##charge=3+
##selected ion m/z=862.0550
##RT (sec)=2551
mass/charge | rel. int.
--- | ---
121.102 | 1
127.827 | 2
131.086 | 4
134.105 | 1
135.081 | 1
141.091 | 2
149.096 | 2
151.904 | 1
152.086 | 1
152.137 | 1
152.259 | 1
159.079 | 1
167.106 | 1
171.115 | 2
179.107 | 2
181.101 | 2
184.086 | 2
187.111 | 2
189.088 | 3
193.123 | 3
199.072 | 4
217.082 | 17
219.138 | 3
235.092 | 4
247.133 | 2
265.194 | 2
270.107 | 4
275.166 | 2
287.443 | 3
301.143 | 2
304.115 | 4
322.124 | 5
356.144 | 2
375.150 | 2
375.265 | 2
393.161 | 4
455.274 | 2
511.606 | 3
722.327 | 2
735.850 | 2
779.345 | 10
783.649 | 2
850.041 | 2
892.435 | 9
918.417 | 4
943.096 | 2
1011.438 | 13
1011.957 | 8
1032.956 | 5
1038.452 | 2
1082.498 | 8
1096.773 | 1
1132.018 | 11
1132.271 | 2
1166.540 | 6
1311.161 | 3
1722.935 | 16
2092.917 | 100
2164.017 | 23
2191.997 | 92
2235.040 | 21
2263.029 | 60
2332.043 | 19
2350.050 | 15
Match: FTRMQDIPEETESRDGEAVASES (probable)
Modified residues: none; Formula: C105H166N30O44S; Theoretical neutral mass: 2583.1395 Da; Explained intensity: 74%; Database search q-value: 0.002; Source protein: Rho guanine nucleotide exchange factor 2 (ARHGEF2, Q92974); Measured neutral mass: 2583.143 Da
Fragment matches:
171.115	internal-AV
217.082	y2-H2O
235.092	y2
304.115	y3-H2O
322.124	y3
356.144	internal-PEE
375.150	y4-H2O
393.161	y4
779.345	b6
892.435	b7
918.417	b15++
1011.438	b17++
1038.452	b18-NH3++
1132.018	b20++
1166.540	b21-H2O++
2092.917	b18
2191.997	b19
2235.040	a20
2263.029	b20
2332.043	b21-H2O
2350.050	b21

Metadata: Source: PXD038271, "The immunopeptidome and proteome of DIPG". Material from Homo sapiens was analysed. These peptides were analyzed without prior protease digestion.